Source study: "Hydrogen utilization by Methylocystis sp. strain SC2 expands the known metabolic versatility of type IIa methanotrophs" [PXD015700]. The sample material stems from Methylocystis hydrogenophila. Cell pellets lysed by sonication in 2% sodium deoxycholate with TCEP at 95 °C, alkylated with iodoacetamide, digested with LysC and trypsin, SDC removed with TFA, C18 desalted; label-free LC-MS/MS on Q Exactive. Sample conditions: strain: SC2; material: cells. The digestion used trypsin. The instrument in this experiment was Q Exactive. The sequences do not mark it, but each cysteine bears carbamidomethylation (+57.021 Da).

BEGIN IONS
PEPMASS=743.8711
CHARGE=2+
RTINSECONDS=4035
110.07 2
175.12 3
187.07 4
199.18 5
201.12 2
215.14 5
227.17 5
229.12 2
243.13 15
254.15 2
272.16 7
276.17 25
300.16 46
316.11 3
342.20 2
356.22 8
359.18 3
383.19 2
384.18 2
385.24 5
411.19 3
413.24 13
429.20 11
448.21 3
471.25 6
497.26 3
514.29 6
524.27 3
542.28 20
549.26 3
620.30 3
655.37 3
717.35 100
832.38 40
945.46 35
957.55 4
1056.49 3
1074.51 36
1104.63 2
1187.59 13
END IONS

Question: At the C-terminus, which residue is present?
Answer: R (arginine).

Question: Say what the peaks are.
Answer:
175.12 → y1 +R
276.17 → y2 +T
448.21 → y4 +GD
549.26 → y5 +T
620.30 → y6 +A
717.35 → y7 +P
359.18 → y7^2
832.38 → y8 +D
945.46 → y9 +I
1074.51 → y10 +E
1187.59 → y11 +L
187.07 → b2 +AD
300.16 → b3 +I
413.24 → b4 +L
542.28 → b5 +E
655.37 → b6 +I
1056.49 → y10-H2O
524.27 → b5-H2O
272.16 → a3
385.24 → a4
514.29 → a5
199.18 → internal IL-CO
201.12 → internal DI-CO
215.14 → internal LE-CO
227.17 → internal IL
229.12 → internal DI
243.13 → internal LE
342.20 → internal DIL
356.22 → internal ILE
471.25 → internal DILE

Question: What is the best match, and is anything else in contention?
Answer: ADILEIDPATGDTR - very high